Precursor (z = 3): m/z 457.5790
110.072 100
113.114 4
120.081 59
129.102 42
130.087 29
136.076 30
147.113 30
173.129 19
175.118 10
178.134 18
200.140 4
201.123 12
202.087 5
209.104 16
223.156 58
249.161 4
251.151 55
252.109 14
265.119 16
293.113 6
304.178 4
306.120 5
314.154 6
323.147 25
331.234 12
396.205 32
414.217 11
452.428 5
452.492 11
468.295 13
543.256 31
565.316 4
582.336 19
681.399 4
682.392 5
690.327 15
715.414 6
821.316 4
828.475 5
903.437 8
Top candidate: HIYEFVNHAIK
Assignment confidence: 99%
Mods: none | Elemental formula: C65H95N17O16 | Calculated monoisotopic mass: 1369.7143 Da | Organism: Homo sapiens | Neutral mass: 1369.715 Da | Order not shown by the fragments: H1-I2, A9-I10
Explained peaks: 110.072 imm H, 120.081 imm F, 129.102 y1-18, 130.087 y1-17, 136.076 imm Y, 147.113 y1, 209.104 int(HA), 223.156 a2, 251.151 b2, 252.109 int(NH), 265.119 int(YE-28), 293.113 int(YE), 323.147 int(NHA), 331.234 y3, 396.205 b3-18, 414.217 b3, 468.295 y4, 543.256 b4, 565.316 y5-17, 582.336 y5, 681.399 y6, 690.327 b5, 828.475 y7, 903.437 b7

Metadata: Taxon: Homo sapiens. Fragmentation: HCD.